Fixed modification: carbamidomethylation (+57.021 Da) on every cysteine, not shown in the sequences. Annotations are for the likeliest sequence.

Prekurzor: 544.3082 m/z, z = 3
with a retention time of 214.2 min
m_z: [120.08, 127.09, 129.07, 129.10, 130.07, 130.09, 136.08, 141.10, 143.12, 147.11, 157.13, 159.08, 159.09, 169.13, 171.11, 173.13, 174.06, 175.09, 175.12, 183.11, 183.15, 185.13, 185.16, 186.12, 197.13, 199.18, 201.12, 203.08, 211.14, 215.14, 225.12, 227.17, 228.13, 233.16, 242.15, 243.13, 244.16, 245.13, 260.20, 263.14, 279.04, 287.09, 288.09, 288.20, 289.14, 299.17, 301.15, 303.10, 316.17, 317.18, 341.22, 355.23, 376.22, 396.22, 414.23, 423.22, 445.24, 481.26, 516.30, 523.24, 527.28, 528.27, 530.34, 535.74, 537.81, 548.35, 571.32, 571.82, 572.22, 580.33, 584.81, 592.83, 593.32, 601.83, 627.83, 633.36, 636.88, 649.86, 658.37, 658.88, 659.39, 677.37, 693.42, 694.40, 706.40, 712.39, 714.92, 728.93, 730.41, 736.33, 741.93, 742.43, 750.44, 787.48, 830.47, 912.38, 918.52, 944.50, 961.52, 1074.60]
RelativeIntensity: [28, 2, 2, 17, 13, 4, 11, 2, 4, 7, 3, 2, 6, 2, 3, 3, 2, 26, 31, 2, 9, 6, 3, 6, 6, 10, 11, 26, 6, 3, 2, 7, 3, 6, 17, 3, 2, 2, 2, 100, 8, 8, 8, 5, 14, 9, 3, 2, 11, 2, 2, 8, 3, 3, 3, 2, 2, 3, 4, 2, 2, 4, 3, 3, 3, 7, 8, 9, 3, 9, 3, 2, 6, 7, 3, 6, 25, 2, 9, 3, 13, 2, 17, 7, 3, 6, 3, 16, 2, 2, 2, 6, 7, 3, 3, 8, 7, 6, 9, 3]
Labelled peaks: 175.12 = y1 +R, 530.34 = y4 +LNK, 659.39 = y5 +E, 787.48 = y6 +K, 918.52 = y7 +M, 516.30 = y8++ +I, 580.33 = y9++ +Q, 636.88 = y10++ +L, 693.42 = y11++ +I, 728.93 = y12++ +A, 571.32 = y9-H2O++, 571.82 = y9-NH3++
Rank 1: (+43.01)-MAILQIMKELNKR
Reliability: 75%
Lower-ranked matches: MAILQIMK(+43.01)ELNKR - 20%
The site of the modification is ambiguous.
Protein match: Transcription intermediary factor 1-beta (TRIM28, Q13263) | Residues: 297-309

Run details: Taxon: Homo sapiens. Experimental condition: material: glioblastoma cell line cells. The peptide ions were fragmented by HCD.